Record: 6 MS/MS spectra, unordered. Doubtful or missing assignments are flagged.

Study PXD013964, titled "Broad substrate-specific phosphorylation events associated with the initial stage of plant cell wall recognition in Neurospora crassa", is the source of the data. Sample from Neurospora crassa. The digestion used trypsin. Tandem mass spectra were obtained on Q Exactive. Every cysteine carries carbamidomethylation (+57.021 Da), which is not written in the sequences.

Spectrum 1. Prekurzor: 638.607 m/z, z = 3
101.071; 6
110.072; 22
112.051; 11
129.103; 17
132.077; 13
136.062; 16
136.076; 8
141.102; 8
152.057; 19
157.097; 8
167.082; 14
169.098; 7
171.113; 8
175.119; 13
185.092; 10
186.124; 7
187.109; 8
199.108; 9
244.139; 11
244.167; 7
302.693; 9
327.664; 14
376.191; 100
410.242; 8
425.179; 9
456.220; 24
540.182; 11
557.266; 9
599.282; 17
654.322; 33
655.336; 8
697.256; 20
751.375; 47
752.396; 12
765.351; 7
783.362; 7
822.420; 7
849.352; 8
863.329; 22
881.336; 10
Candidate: KDS[+79.9663]TGGAPSIAPPTPDS[+79.9663]R - 55%; alternatively KDST[+79.9663]GGAPSIAPPTPDS[+79.9663]R - 40%
The peaks do not settle the modification site.
Annotation, taking the likeliest candidate: [(376.191, "y7-H3PO4^2"), (751.375, "y7-H3PO4"), (654.322, "y6-H3PO4"), (456.220, "y4-H3PO4"), (863.329, "b9-H2O"), (697.256, "b7"), (599.282, "b7-H3PO4"), (327.664, "y6-H3PO4^2"), (167.082, "internal PS-H2O"), (175.119, "y1"), (244.139, "y2-H3PO4"), (881.336, "b9"), (185.092, "internal PS"), (557.266, "y5-H3PO4"), (199.108, "internal PT"), (425.179, "y7^2"), (141.102, "internal AP-CO"), (849.352, "y7"), (157.097, "internal PS-CO"), (171.113, "internal PT-CO"), (783.362, "b9-H3PO4"), (169.098, "internal AP")]

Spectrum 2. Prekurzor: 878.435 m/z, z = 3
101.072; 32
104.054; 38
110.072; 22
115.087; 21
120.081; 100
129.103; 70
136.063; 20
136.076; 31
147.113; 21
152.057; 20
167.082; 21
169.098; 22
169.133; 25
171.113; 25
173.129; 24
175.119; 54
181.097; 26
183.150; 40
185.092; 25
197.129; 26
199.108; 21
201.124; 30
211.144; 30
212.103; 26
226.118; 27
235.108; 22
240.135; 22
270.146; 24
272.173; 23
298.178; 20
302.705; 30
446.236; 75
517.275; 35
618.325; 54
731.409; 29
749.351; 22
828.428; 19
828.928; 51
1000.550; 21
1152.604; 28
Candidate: FSIDTSVSAVTSAVTS[+79.9663]PTALTAPSSR - 50%; alternatively FSIDTSVSAVTSAVT[+79.9663]SPTALTAPSSR - 20%
The peaks do not settle the modification site.
Annotation, taking the likeliest candidate: [(120.081, "imm(F)"), (446.236, "y4"), (618.325, "y6"), (175.119, "y1"), (517.275, "y5"), (731.409, "y7"), (270.146, "internal PTA"), (235.108, "b2"), (1000.550, "y10")]

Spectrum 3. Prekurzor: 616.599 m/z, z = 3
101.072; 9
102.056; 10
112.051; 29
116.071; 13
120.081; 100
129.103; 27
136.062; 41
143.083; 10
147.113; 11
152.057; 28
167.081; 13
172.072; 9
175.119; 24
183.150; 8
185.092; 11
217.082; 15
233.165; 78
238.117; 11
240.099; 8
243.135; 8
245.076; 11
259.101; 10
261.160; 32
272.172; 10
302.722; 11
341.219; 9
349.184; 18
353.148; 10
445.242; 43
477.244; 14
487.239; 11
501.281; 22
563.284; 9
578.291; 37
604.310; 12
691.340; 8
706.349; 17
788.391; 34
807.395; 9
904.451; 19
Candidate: FLEESGNS[+79.9663]PTQTQSSR - 95%
Annotation: [(120.081, "imm(F)"), (233.165, "a2"), (578.291, "y5"), (261.160, "b2"), (175.119, "y1"), (904.451, "y8"), (349.184, "y3"), (706.349, "y6"), (217.082, "internal ES"), (477.244, "y4"), (487.239, "y9-H3PO4^2"), (102.056, "imm(E)"), (101.072, "imm(Q)"), (807.395, "y7"), (172.072, "internal GN"), (243.135, "internal LE")]

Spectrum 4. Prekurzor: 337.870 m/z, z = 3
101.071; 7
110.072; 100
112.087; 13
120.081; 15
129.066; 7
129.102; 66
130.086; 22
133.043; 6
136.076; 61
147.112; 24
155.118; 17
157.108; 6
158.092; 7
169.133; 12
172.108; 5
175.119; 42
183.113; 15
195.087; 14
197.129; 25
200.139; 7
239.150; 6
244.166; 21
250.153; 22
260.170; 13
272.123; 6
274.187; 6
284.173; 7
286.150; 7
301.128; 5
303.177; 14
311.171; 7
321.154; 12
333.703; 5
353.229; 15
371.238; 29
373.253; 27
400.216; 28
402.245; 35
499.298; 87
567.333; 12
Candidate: KAEALPVRQ - 99%
Annotation: [(499.298, "y4"), (402.245, "y3"), (400.216, "b4"), (250.153, "y4^2"), (353.229, "internal PVR"), (183.113, "b2-NH3"), (303.177, "y2"), (112.087, "imm(R-NH3)"), (129.066, "y1-H2O"), (200.139, "b2"), (286.150, "y2-NH3"), (101.071, "imm(Q)"), (311.171, "b3-H2O"), (272.123, "internal AEA"), (333.703, "y6-NH3^2")]

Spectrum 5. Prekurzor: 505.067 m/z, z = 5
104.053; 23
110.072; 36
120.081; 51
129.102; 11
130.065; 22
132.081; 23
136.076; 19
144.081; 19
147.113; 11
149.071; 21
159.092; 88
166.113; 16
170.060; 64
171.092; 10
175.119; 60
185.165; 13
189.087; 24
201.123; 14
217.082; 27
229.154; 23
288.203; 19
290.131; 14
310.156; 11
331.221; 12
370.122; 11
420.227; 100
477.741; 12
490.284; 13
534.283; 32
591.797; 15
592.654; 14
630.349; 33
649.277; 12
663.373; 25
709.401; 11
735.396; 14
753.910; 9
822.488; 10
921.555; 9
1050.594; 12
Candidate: WMSEVLNRPLIDLDHELERR - 99%
Annotation: [(420.227, "y6^2"), (159.092, "imm(W)"), (175.119, "y1"), (110.072, "imm(H)"), (630.349, "y15^3"), (534.283, "y8^2"), (217.082, "internal SE"), (663.373, "y16^3"), (189.087, "internal SE-CO"), (104.053, "imm(M)"), (166.113, "y2^2"), (591.797, "y9^2"), (290.131, "a2"), (592.654, "y14^3"), (735.396, "y18^3"), (331.221, "y2"), (477.741, "y7^2")]

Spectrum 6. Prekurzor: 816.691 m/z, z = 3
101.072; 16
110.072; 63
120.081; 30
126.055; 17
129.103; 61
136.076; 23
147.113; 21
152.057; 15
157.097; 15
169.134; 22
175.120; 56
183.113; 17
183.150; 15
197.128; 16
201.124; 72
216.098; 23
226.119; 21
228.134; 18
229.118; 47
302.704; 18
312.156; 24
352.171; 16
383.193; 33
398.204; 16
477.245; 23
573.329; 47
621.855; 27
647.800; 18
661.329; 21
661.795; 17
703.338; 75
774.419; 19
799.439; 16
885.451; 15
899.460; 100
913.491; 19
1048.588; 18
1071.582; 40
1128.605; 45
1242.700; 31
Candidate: DLT[+79.9663]ALKEDDSDHEPVPEAGSSR - 55%; alternatively DLTALKEDDS[+79.9663]DHEPVPEAGSSR - 35%
The peaks do not settle the modification site.
Annotation, taking the likeliest candidate: [(899.460, "y9"), (703.338, "y7"), (201.124, "a2"), (110.072, "imm(H)"), (175.120, "y1"), (229.118, "b2"), (383.193, "b4-H3PO4"), (312.156, "b3-H3PO4"), (477.245, "y5"), (216.098, "internal AGS"), (169.134, "internal PV-CO"), (661.795, "b12-H3PO4^2"), (197.128, "internal PV"), (352.171, "y7^2")]